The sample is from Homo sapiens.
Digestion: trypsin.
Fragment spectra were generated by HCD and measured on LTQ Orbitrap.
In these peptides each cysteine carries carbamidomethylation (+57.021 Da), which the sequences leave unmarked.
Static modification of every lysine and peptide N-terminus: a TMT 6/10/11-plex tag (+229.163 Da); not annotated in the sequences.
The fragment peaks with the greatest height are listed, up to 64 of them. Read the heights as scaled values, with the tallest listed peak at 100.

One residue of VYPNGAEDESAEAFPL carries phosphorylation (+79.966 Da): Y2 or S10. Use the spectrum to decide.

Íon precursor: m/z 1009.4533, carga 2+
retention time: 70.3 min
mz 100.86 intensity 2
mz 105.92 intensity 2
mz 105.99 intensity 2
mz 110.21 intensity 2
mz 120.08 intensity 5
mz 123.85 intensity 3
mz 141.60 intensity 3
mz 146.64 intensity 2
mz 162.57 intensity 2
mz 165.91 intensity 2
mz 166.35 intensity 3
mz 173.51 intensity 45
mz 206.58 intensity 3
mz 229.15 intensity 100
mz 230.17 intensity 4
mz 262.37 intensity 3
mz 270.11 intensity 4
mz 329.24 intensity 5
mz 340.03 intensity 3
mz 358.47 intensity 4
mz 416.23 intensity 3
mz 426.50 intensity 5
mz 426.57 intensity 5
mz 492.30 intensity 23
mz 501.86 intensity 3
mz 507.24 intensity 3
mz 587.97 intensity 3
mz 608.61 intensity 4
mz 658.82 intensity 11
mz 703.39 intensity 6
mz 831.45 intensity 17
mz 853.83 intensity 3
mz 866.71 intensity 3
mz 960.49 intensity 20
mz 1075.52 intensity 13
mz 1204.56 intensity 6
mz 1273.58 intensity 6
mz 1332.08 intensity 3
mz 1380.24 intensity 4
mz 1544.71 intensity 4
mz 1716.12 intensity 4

The ion evidence from b2 at 492.30, b6 at 831.45 and b7 at 960.49 matches a modified S10 and not a modification on Y2. The site is S10, that is, VYPNGAEDES(+79.97)AEAFPL.

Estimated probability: 99%
Peak annotations: 229.15 = y2 | 492.30 = b2 | 960.49 = b7 | 831.45 = b6 | 1075.52 = b8 | 703.39 = b4 | 1204.56 = b9 | 1273.58 = b10-H3PO4 | 120.08 = imm(F) | 329.24 = b1 | 230.17 = whole tag | 1544.71 = b13-H3PO4